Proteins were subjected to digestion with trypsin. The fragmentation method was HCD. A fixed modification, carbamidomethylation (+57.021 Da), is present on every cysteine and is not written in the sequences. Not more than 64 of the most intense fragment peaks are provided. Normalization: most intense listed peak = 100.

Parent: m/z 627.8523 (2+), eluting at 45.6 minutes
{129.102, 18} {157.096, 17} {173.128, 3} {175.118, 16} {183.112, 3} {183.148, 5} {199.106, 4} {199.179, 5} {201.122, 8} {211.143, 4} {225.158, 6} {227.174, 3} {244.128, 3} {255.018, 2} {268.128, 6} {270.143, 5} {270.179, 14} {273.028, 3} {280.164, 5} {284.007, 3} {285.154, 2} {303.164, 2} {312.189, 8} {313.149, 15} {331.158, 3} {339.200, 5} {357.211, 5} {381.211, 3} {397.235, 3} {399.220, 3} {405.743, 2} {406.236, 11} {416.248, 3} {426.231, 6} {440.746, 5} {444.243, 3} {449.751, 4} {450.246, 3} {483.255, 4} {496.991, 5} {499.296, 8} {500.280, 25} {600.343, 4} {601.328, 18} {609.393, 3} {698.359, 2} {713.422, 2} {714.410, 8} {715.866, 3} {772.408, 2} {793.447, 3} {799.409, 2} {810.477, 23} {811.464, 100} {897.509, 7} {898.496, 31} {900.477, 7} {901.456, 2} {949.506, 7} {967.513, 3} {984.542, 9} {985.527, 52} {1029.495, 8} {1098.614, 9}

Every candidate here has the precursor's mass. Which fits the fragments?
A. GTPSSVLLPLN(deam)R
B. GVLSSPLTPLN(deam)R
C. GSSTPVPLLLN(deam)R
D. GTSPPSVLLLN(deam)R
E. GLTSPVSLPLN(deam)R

B, peptide GVLSSPLTPLN(deam)R.

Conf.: 99%
Matched peaks: 129.102 a2, 157.096 b2, 173.128 int. LS-CO, 175.118 y1, 183.112 int. LS-H2O, 183.148 int. PL-CO, 199.106 int. TP, 201.122 int. LS, 211.143 int. PL, 270.179 b3, 312.189 int. PLT, 339.200 b4-H2O, 357.211 b4, 399.220 int. SPLT, 406.236 y7^2, 416.248 a5, 426.231 b5-H2O, 440.746 y8-H2O^2, 444.243 b5, 449.751 y8^2, 483.255 y4-NH3, 500.280 y4, 601.328 y5, 714.410 y6, 793.447 y7-H2O, 811.464 y7, 898.496 y8, 967.513 y9-H2O, 985.527 y9, 1098.614 y10